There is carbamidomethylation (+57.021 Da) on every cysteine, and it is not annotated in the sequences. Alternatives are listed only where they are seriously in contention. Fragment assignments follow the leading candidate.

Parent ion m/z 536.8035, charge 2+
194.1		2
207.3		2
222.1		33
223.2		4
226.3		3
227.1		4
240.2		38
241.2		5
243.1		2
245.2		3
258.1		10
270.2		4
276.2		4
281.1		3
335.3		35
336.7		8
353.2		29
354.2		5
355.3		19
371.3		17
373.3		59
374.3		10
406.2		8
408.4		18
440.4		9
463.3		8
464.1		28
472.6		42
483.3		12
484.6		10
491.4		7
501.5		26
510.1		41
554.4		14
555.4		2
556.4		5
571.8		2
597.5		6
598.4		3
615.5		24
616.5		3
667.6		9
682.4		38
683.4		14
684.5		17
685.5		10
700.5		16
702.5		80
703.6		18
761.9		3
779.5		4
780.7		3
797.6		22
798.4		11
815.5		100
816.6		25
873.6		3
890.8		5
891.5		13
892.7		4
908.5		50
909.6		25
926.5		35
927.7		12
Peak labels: y2 +EK at 276.2; y3 +P at 373.3; y4 +K at 501.5; y5 +N at 615.5; y6 +S at 702.5; y7 +L at 815.5; y7²⁺ at 408.4; y8²⁺ +K at 472.6; b2 +EK at 258.1; b3 +L at 371.3; b6 +SNK at 700.5; b7 +P at 797.6; b8 +E at 926.5; y3-H2O at 355.3; y4-H2O at 483.3; y5-H2O at 597.5; y6-H2O at 684.5; b2-H2O at 240.2; b3-H2O at 353.2; b5-H2O at 554.4; b6-H2O at 682.4; b7-H2O at 779.5; b8-H2O at 908.5; y3 13C at 374.3; y5 13C at 616.5; b6-H2O 13C at 683.4; y6 13C at 703.6; b7 13C at 798.4; y7 13C at 816.6; b8 13C at 927.7
Proposed sequence: EKLSNKPEK
P(correct): 99%
Backbone bonds with an ion: 8 of 8
Species: Bacillus subtilis
Observed mass: 1071.592 Da

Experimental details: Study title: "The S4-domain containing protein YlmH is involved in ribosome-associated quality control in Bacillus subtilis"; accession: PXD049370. Source organism: Bacillus subtilis subsp. subtilis str. 168. Recorded for this sample: strain: 168; material: cells; medium: LB; extract: anti-FLAG affinity pull-down, in-gel tryptic digest. Digestion: trypsin. Spectrometer: Q Exactive Plus. Fragment tolerance: 0.5 m/z.